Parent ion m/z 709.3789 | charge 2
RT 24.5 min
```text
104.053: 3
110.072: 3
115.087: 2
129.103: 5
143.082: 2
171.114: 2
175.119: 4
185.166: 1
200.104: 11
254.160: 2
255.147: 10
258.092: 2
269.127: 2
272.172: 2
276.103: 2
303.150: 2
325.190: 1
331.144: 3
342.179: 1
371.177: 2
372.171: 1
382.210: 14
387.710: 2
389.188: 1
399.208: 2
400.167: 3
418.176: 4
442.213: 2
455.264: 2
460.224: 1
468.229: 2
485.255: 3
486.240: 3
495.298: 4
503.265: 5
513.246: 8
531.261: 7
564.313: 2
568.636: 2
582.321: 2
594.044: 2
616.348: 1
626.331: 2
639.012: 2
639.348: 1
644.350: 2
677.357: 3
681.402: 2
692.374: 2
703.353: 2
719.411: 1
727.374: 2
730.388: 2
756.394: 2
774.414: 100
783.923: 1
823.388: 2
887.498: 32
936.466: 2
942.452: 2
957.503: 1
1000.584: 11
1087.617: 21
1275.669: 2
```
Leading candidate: AAGMSIIPTTTGAAR
Reliability: 99%
PTMs: none
Elemental formula: C59H104N18O20S
Monoisotopic mass: 1416.7395 Da
Intensity explained: 70%
Protein match: Glyceraldehyde-3-phosphate dehydrogenase (SAMN02745219_00590, A0A1M6C463)
Location: 208-222
Neutral mass: 1416.743 Da
Matched peaks:
| m/z | ion |
|---|---|
| 104.053 | immonium M |
| 115.087 | a2 |
| 143.082 | b2 |
| 175.119 | y1 |
| 200.104 | b3 |
| 258.092 | int GMS-H2O |
| 276.103 | int GMS |
| 303.150 | a4 |
| 331.144 | b4 |
| 387.710 | y8++ |
| 389.188 | int GMSI |
| 400.167 | b5-H2O |
| 418.176 | b5 |
| 503.265 | a6 |
| 513.246 | b6-H2O |
| 531.261 | b6 |
| 616.348 | a7 |
| 626.331 | b7-H2O |
| 644.350 | b7 |
| 677.357 | y7 |
| 774.414 | y8 |
| 887.498 | y9 |
| 1000.584 | y10 |
| 1087.617 | y11 |
| 1275.669 | y13 |

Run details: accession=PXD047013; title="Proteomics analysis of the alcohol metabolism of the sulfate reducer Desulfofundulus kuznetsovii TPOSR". In terms of species, the sample is from Desulfofundulus sp. TPOSR. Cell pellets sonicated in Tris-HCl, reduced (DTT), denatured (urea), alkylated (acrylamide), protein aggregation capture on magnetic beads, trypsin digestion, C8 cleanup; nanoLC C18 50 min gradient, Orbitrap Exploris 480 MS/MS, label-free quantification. Recorded for this sample: strain: TPOSR (DSM 110707); genome: GCF_011393055.1; material: cells; treatment: lactate (20 mM) as electron donor; time: mid-exponential phase. Proteins were subjected to digestion with trypsin. Fragmentation: HCD; instrument: Orbitrap Exploris 480.